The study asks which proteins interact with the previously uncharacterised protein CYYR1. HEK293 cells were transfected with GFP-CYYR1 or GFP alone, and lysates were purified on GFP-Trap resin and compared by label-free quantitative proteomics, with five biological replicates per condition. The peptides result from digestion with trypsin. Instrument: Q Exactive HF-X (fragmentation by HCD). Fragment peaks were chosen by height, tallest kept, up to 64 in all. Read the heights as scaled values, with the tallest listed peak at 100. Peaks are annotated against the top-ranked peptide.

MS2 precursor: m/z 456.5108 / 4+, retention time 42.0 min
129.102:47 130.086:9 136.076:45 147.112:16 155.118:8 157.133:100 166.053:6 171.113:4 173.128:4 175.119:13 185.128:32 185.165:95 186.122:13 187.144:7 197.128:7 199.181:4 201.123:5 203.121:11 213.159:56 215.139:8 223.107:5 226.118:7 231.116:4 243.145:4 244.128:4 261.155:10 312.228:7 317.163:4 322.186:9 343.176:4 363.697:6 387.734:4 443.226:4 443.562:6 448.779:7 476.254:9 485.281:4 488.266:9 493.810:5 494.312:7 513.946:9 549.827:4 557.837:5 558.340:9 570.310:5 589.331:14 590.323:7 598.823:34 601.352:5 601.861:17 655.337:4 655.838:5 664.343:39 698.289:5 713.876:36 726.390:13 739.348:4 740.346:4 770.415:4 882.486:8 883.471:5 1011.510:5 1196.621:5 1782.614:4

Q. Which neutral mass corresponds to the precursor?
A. 1822.014 Da, from (m/z − 1.00728) × 4.

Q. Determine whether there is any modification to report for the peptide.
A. Modifications to report: none.

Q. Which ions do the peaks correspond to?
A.
m/z 147.112: y1 +K
m/z 261.155: y2 +N
m/z 589.331: y6
m/z 726.390: y7 +H
m/z 363.697: y7 2+
m/z 882.486: y9 +GV
m/z 1011.510: y10 +E
m/z 570.310: y11 2+ +K
m/z 598.823: y12 2+ +G
m/z 664.343: y13 2+ +M
m/z 443.226: y13 3+
m/z 713.876: y14 2+ +V
m/z 476.254: y14 3+
m/z 770.415: y15 2+ +I
m/z 513.946: y15 3+
m/z 185.128: b2 +AL
m/z 129.102: y1-H2O
m/z 130.086: y1-NH3
m/z 243.145: y2-H2O
m/z 244.128: y2-NH3
m/z 655.337: y13-H2O 2+
m/z 157.133: a2
m/z 185.165: int LV-CO
m/z 186.122: int GK
m/z 187.144: int TL-CO
m/z 197.128: int TL-H2O
m/z 203.121: int VM-CO
m/z 213.159: int LV
m/z 215.139: int TL
m/z 231.116: int VM
m/z 312.228: int VIV
m/z 317.163: int MGK
m/z 443.562: y13 3+ iso1
m/z 655.838: y13-H2O 2+ iso1

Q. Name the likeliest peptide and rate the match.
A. {"ALVIVMGKEGVHGGTLNK": "very strong, 99%"}